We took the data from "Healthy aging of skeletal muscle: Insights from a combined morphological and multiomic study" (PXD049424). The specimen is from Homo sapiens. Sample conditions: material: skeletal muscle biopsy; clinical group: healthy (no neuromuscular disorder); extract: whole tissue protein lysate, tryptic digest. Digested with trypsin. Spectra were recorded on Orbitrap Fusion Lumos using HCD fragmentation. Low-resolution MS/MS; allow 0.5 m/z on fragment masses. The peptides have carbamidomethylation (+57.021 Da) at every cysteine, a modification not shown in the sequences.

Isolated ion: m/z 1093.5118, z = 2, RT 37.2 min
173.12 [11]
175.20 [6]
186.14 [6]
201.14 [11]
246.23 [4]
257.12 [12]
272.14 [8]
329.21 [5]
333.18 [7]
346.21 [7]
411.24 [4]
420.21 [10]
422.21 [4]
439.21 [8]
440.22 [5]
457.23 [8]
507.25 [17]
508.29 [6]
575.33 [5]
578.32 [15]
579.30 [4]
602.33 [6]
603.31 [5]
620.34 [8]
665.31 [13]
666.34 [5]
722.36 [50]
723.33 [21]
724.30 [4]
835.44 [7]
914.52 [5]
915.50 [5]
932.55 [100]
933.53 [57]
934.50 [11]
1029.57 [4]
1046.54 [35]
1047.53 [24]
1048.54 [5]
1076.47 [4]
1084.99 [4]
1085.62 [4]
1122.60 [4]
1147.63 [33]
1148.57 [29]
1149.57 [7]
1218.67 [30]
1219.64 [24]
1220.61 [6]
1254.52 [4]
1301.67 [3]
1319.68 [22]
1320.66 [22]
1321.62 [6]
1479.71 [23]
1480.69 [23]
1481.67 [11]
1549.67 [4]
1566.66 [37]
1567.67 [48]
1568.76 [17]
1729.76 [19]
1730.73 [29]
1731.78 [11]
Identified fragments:
- 175.20: y1
- 246.23: y2
- 333.18: y3
- 420.21: y4
- 507.25: y5
- 578.32: y6
- 665.31: y7
- 722.36: y8
- 835.44: y9
- 932.55: y10
- 1046.54: y11
- 1147.63: y12
- 1218.67: y13
- 1319.68: y14
- 1479.71: y15
- 1566.66: y16
- 1729.76: y17
- 201.14: b2
- 272.14: b3
- 329.21: b4
- 457.23: b5
- 620.34: b6
- 1254.52: b12
- 914.52: y10-H2O
- 915.50: y10-NH3
- 1029.57: y11-NH3
- 1301.67: y14-H2O
- 1549.67: y16-NH3
- 439.21: b5-H2O
- 602.33: b6-H2O
- 1122.60: b11-H2O
- 173.12: a2
- 508.29: y5 13C
- 579.30: y6 13C
- 666.34: y7 13C
- 723.33: y8 13C
- 933.53: y10 13C
- 1047.53: y11 13C
- 1148.57: y12 13C
- 1219.64: y13 13C
- 1320.66: y14 13C
- 1480.69: y15 13C
Candidates, best first:
  SLAGQYSCTATNPIGSASSSAR (confidence 99%)
PTMs: only the fixed ones; Theoretical neutral mass: 2185.0070 Da; Precursor mass error: +1.0 ppm; Share of listed intensity explained: 78%; Backbone bonds with an ion: 20 of 21; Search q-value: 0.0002; Source protein: Titin (TTN, Q8WZ42); Residues: 9049-9070; Measured neutral mass: 2185.009 Da